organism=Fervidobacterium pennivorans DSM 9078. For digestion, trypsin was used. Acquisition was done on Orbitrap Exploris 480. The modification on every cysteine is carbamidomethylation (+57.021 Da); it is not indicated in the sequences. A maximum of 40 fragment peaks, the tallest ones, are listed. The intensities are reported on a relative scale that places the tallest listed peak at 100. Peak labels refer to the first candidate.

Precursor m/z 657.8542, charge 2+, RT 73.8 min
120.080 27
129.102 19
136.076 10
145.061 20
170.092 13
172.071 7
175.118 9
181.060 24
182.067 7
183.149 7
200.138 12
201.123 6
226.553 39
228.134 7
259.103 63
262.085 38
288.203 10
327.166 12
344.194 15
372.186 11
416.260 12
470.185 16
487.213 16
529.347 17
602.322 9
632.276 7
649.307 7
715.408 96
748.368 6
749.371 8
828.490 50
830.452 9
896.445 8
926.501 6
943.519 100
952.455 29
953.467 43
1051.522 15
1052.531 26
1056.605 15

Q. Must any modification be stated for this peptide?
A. Nope.

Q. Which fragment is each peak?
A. 288.20 is y2, 416.26 is y3, 529.35 is y4, 715.41 is y6, 828.49 is y7, 943.52 is y8, 1056.61 is y9, 145.06 is b2, 259.10 is b3, 372.19 is b4, 487.21 is b5, 926.50 is y8-NH3, 470.19 is b5-NH3, 344.19 is a4, 172.07 is internal-GN, 200.14 is internal-NI-CO, 228.13 is internal-NI

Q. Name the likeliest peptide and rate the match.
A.
1. SGNIDIGELQRL [99%]

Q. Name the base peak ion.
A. You are looking at y8 at m/z 943.519, which corresponds to the last 8 residues (DIGELQRL), charge 1+.

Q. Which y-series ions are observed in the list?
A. y2, y3, y4, y6, y7, y8 and y9.

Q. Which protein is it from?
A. Glycoside hydrolase (Ferpe_1204, H9UCP9), residues 498 to 509.

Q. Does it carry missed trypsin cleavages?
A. 1 altogether: after R11.